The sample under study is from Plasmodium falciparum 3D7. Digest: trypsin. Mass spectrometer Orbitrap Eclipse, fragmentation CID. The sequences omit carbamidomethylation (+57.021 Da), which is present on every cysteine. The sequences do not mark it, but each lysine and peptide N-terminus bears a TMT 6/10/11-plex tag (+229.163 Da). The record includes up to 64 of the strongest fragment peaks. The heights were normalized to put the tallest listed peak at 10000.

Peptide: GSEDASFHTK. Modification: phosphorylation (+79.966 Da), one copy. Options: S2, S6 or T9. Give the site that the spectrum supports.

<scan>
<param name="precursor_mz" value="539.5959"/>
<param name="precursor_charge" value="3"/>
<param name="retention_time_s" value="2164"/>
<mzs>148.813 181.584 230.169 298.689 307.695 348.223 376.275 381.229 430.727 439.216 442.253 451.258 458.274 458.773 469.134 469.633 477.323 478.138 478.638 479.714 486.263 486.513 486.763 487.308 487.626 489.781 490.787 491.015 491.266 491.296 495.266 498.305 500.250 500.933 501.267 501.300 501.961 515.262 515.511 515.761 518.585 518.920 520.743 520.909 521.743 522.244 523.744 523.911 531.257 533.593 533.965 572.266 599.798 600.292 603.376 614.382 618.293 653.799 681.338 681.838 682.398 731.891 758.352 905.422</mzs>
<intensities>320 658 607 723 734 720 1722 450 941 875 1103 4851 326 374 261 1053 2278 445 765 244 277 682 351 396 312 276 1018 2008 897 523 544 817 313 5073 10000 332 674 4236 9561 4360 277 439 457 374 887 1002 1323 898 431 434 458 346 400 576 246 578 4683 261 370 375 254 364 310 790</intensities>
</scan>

The fragment evidence, y3++ at 307.695, y2 at 477.323 and y3 at 614.382, agrees with S6 but not with T9. Placement on S6 fits y6++ at 500.250 and b4 at 618.293; placement on S2 does not. It is on S6, making the peptide GSEDAS(ph)FHTK.

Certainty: 99%
Interpreted peaks: 230.169 (intact tag); 298.689 (y3-H2O++); 307.695 (y3++); 376.275 (y1); 381.229 (y4++); 451.258 (y6-H3PO4++); 477.323 (y2); 500.250 (y6++); 521.743 (b8-H3PO4++); 522.244 (b8-H3PO4++ iso1); 533.593 (prec-H2O+++); 572.266 (b9-H3PO4++); 614.382 (y3); 618.293 (b4); 758.352 (b6-H3PO4); 905.422 (b7-H3PO4)